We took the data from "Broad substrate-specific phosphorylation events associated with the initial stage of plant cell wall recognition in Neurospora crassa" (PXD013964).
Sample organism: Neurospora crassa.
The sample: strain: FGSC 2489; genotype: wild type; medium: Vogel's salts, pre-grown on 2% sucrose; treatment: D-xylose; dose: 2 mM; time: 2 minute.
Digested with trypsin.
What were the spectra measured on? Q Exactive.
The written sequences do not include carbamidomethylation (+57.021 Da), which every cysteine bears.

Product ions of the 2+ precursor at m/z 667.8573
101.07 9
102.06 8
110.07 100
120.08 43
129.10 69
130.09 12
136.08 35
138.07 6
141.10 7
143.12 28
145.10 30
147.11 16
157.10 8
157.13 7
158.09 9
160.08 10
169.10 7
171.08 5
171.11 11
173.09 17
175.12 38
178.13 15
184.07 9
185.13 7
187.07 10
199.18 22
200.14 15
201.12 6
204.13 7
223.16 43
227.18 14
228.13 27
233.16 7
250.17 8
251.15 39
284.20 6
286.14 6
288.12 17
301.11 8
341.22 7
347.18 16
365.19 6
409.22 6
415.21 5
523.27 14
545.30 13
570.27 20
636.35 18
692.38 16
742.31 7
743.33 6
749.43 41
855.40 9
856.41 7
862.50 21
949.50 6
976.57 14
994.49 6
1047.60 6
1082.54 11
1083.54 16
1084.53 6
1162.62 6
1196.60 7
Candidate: TADANILINYAR
Probability: 0.99
Also possible: none in contention
Formula: C58H95N17O19; Monoisotopic mass: 1333.6990 Da; Matched intensity: 28%; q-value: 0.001; Species: Neurospora crassa; Precursor neutral mass: 1333.700 Da; Residues the ladder does not order: T1-A2, Y10-A11
Peak assignments:
y1	175.12
y3	409.22
y4	523.27
y5	636.35
y6	749.43
y7	862.50
y8	976.57
y9	1047.60
y10	1162.62
b2	173.09
b3	288.12
y1-NH3	158.09
a2	145.10
int DAN	301.11
int NIL	341.22
imm(Y)	136.08